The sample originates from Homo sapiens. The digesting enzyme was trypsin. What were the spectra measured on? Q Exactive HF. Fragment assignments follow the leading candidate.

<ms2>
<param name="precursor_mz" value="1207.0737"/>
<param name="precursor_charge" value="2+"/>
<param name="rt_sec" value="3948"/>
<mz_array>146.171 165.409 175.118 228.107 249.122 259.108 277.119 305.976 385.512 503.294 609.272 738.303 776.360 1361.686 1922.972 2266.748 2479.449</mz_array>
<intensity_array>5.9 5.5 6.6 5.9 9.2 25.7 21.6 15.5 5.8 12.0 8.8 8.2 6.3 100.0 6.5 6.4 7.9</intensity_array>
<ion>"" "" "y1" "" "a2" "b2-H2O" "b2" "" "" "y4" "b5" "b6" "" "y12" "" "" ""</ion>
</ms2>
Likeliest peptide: [+42.0106]-YAFGQETNVPLNNFSADQVTR - very weak, 35%
Neutral mass: 2412.133 Da